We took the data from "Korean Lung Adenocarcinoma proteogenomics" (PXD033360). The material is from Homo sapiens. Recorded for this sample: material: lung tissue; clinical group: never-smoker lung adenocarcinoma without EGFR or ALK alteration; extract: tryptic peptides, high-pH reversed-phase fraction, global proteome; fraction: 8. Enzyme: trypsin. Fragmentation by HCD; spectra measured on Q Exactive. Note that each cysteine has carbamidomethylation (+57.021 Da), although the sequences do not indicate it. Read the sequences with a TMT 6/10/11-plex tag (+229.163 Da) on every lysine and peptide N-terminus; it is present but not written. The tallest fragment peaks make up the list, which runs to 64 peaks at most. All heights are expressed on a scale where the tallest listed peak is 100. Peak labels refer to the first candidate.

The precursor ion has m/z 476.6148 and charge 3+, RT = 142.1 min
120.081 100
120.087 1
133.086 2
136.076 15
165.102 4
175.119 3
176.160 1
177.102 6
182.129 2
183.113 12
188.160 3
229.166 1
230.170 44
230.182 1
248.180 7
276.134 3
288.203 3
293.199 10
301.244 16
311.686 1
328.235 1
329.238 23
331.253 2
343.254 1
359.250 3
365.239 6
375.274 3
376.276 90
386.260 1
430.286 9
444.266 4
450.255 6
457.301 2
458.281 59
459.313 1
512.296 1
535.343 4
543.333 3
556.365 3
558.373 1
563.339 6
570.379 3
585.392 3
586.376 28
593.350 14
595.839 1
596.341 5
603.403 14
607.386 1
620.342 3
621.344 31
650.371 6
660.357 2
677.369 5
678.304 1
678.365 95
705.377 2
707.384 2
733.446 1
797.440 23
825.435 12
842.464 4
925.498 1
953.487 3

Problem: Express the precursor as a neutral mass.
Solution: It comes to 1426.823 Da, via (m/z − 1.00728) × 3.

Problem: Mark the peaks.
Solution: y1 +K (376.276) | y3 +QV (603.403) | b1 +V (329.238) | b2 +E (458.281) | b3 +Y (621.344) | b4 +G (678.365) | b5 +F (825.435) | b6 +Q (953.487) | y1-NH3 (359.250) | y3-H2O (585.392) | y3-NH3 (586.376) | y4-NH3 (733.446) | b4-H2O (660.357) | a1 (301.244) | a2 (430.286) | a3 (593.350) | a4 (650.371) | a5 (797.440) | a6 (925.498) | FQ internal (276.134) | imm(F) (120.081) | imm(Y) (136.076) | whole tag (230.170)

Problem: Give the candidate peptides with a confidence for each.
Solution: {"VEYGFQVK": "99%"}

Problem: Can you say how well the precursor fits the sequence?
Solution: Expected m/z 476.6148; deviation 0.0 ppm.

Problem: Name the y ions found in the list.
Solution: y1 and y3.